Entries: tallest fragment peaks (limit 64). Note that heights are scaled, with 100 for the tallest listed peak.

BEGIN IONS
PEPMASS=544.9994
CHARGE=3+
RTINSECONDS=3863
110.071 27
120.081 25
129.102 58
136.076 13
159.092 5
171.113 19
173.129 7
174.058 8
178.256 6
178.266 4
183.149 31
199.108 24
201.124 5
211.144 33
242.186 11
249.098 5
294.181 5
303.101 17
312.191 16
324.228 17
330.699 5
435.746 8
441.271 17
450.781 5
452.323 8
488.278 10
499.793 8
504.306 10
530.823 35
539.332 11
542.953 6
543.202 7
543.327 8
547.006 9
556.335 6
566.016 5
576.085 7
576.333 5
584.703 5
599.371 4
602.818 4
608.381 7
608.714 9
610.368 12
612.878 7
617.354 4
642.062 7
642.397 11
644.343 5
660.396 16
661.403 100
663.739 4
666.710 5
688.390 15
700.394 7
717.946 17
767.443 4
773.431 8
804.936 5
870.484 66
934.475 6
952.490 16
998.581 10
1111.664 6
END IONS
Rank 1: TPLPLIKPYAGPRLP
Certainty: confident
Other possibilities: none found
Modifications: none; Elemental formula: C79H129N19O18; Calculated mass: 1631.9763 Da; Error: +0.0 ppm; Source protein: Transcription initiation factor TFIID subunit 9B (TAF9B, Q9HBM6); Residues: 102-116; Order not shown by the fragments: T1-P2, G11-P15
Peaks accounted for:
mz,ion
136.08,imm. Y
171.11,a2
199.11,b2
211.14,y2-H2O
294.18,b3-H2O
312.19,b3
324.23,int LPL
435.75,y8++
441.27,y12+++
452.32,int PLIK
499.79,y9++
539.33,y5
556.34,y10++
610.37,y6
612.88,y11++
661.40,y12++
717.95,y13++
773.43,y7
870.48,y8
998.58,y9
1111.66,y10

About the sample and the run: Source species: Homo sapiens. Sample conditions: material: brain tumor tissue; clinical group: medulloblastoma; extract: HLA class II immunoprecipitation (Tü39 and L243). Was there a digestion step? No, the peptides were measured without protease treatment. Mass spectrometer: Orbitrap Fusion Lumos. Fragmentation method: HCD.